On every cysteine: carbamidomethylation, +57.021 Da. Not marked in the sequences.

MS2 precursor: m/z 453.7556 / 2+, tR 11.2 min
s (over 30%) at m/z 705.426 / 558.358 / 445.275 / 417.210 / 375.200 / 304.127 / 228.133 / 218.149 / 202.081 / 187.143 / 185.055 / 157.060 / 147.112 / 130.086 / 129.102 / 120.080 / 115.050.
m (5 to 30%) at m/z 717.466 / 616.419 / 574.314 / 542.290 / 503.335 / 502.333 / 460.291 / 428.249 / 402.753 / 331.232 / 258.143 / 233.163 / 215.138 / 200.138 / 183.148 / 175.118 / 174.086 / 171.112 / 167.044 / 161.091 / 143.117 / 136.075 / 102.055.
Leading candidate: SNFLNIAK [0.99]
PTMs: none
Molecular formula: C41H67N11O12
Share of listed intensity explained: 60%
Cleavages seen: 6 of 7
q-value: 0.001
From protein: Uncharacterized protein (DDB_G0273247, Q557C7)
Protein positions: 70-77
Taxon: Dictyostelium discoideum
Observed mass: 905.497 Da
Stretches of unproven order: S1-N2
Annotated peaks: 120.08 (immonium F), 129.10 (y1-H2O), 130.09 (y1-NH3), 147.11 (y1), 174.09 (a2), 185.06 (b2-NH3), 200.14 (y2-H2O), 202.08 (b2), 218.15 (y2), 228.13 (int. LN), 331.23 (y3), 375.20 (int. NFL), 428.25 (y4-NH3), 445.28 (y4), 558.36 (y5), 705.43 (y6)

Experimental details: The study's record names Dictyostelium discoideum and Salmonella enterica subsp. enterica serovar Typhimurium str. 14028S. Conditions of this sample: fraction: gel slice 3. The digestion used trypsin. Run on Q Exactive, fragmented with HCD.